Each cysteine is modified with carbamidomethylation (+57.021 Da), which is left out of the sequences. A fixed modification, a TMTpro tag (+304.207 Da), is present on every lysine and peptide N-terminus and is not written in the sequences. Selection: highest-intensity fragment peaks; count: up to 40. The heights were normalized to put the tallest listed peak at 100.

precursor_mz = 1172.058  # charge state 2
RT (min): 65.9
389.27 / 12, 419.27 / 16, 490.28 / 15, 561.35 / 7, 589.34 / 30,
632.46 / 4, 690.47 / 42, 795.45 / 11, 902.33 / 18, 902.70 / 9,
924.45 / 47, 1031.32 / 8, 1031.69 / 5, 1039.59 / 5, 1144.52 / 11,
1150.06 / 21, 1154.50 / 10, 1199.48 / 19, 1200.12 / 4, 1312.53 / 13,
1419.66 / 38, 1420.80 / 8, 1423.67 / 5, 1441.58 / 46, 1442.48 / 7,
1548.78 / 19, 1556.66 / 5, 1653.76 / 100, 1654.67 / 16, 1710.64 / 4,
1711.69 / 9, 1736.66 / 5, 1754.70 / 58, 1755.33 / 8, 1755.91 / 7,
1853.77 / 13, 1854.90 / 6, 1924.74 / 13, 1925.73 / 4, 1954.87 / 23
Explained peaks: 389.27 (y3), 632.46 (y6), 795.45 (y7), 924.45 (y8), 1039.59 (y9), 1199.48 (y10), 1312.53 (y11), 1441.58 (y12), 1556.66 (y13), 1653.76 (y14), 1754.70 (y15), 1853.77 (y16), 1924.74 (y17), 419.27 (b1), 490.28 (b2), 589.34 (b3), 690.47 (b4), 902.33 (b6), 1031.32 (b7), 1144.52 (b8), 1419.66 (b10), 1548.78 (b11), 1711.69 (b12), 1954.87 (b15), 1423.67 (y12-H2O), 1736.66 (y15-H2O), 561.35 (a3), 1420.80 (b10 13C), 1442.48 (y12 13C), 1654.67 (y14 13C), 1854.90 (y16 13C), 1925.73 (y17 13C)
ID: NAVTPDEICDEYGADTLR (0.99)
Calculated mass: 2342.1021 Da
Backbone bonds with an ion: 13 of 17

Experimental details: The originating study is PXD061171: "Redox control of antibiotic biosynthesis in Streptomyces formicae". Species sampled: Streptomyces formicae. Sample conditions: material: whole-cell biomass; medium: SFM agar; time: 5 days growth. Protease used: trypsin. The mass spectrometer used was Orbitrap Eclipse, with CID as the fragmentation method. The fragment scans are low resolution (about ±0.5 m/z).